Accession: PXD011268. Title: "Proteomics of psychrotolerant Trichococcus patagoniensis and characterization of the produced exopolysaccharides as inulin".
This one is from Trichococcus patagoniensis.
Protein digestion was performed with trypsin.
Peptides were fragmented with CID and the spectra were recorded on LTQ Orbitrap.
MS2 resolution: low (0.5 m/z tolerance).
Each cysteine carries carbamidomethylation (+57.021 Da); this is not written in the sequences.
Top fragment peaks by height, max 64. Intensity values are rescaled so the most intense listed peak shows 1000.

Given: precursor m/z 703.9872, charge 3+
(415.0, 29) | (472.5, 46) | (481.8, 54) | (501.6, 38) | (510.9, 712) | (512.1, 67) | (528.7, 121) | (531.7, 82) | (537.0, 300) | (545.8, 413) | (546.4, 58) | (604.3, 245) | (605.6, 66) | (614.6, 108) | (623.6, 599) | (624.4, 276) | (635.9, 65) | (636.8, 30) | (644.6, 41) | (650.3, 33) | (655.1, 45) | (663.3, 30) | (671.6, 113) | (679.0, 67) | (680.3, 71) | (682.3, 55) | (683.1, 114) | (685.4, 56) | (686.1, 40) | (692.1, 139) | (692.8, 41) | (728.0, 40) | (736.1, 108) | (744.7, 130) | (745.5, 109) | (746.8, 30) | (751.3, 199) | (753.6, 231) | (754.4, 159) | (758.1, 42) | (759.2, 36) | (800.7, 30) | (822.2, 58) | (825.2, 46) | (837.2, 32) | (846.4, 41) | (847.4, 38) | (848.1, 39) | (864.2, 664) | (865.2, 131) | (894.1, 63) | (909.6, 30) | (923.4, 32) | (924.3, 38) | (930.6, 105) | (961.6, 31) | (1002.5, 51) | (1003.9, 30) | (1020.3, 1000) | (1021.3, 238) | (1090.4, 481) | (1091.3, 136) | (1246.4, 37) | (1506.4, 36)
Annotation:
* 604.3 = y6
* 751.3 = y7 +M(ox)
* 822.2 = y8 +A
* 923.4 = y9 +T
* 1020.3 = y10 +P
* 510.9 = y10++
* 1246.4 = y12 +PE
* 623.6 = y12++
* 930.6 = y17++
* 864.2 = b7
* 1090.4 = b9 +PE
* 545.8 = b9++
* 680.3 = b12++ +PTA
* 1506.4 = b13 +M(ox)
* 753.6 = b13++
* 614.6 = y12-H2O++ or y17-H2O+++
* 671.6 = b12-H2O++ or b12-NH3++
* 736.1 = b6 or y14-H2O++
* 744.7 = y14++ or b13-H2O++
* 865.2 = b7 M+1
* 1021.3 = y10 M+1
* 1091.3 = b9 M+1
First choice: YSNKENQPEPTAM(ox)PSSGTR [99%]
PTMs: oxidation on M13
Calculated monoisotopic mass: 2108.9433 Da
Mass error: -1.7 ppm
Bonds covered: 7 of 18
From protein: Transcriptional regulatory protein LevR (C8U37_10880, A0A2T5IL34)
Precursor neutral mass: 2108.940 Da
Residues the ladder does not order: Y1-S2, N3-Q7, P8-E9, P14-R19